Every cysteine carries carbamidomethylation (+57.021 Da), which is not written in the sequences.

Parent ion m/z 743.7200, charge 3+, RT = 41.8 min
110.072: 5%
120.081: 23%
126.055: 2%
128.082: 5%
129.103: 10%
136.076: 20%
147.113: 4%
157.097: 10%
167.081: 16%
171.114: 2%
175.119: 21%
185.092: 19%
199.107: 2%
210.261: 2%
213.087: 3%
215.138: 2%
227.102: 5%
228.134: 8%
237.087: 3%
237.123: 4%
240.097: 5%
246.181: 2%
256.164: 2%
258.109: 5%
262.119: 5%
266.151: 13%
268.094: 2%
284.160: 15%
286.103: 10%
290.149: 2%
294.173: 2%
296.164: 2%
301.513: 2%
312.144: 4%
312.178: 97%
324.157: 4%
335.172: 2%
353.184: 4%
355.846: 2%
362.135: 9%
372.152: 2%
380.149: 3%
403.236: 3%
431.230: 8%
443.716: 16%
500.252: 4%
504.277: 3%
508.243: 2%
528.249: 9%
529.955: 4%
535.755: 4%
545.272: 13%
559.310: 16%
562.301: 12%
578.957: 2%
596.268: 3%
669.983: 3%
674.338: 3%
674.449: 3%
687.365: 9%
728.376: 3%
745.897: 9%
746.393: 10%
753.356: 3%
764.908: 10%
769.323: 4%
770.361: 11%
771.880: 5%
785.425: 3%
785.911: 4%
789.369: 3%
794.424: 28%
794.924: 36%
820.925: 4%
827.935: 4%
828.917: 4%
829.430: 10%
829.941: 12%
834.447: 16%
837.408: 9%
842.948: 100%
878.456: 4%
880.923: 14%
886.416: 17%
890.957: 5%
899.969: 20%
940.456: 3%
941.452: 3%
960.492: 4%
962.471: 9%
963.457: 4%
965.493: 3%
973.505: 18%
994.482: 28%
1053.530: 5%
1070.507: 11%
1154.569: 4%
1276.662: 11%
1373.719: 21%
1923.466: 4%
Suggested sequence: PSVFNPPPSRPLQVNTADHR (confidence 0.99)
PTMs: none
Formula: C98H153N31O29
Monoisotopic mass: 2228.1450 Da
Precursor mass error: -3.1 ppm
Cleavages seen: 9 of 19
Protein match: FAS-associated factor 2 (FAF2, Q96CS3)
Taxon: Homo sapiens
Peak identities: y1 (175.119), y2 (312.178), y8 (940.456), y13++ (745.897), y14++ (794.424), y15++ (842.948), y16++ (899.969), y17++ (973.505), b2 (185.092), b3 (284.160), b4 (431.230), b5 (545.272), y14-NH3++ (785.911), y16-H2O++ (890.957), b2-H2O (167.081), b3-H2O (266.151), b5-NH3 (528.249), a2 (157.097), a3 (256.164), a4 (403.236), QV internal (228.134), FN internal (262.119), H immonium (110.072), F immonium (120.081), y13++ iso1 (746.393), y14++ iso1 (794.924), y8 iso1 (941.452)

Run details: The origin of the sample is Homo sapiens. How were the ions fragmented? By HCD.